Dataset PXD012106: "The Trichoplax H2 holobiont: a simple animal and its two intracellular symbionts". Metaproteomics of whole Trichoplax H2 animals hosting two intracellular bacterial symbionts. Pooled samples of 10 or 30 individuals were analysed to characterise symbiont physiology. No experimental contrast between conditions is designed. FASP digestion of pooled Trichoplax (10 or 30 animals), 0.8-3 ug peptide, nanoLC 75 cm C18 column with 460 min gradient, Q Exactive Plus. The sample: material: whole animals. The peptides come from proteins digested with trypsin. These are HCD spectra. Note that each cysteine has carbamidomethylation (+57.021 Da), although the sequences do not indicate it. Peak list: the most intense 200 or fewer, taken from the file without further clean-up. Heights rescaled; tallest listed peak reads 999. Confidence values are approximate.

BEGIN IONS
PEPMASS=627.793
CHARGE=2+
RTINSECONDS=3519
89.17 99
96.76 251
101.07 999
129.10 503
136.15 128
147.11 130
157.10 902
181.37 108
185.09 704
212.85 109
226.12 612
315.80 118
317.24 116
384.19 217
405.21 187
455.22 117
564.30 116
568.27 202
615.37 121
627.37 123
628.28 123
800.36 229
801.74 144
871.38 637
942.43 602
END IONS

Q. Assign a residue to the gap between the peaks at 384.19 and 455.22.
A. The gap comes to 71.03. The residue that fits is alanine (A), residue mass 71.04.

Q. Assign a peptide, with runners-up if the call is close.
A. SPQAAMTYGSNK (prob. 99%)

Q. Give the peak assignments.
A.
101.07: Imm-Q
157.10: a2
185.09: b2
226.12: internal-PQ
942.43: y9
129.10: y1-H2O
800.36: y7
384.19: b4
568.27: y5
405.21: y4
147.11: y1
455.22: b5

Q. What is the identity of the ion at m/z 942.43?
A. It is y9 at m/z 942.43: the last 9 residues (AAMTYGSNK), charge 1+.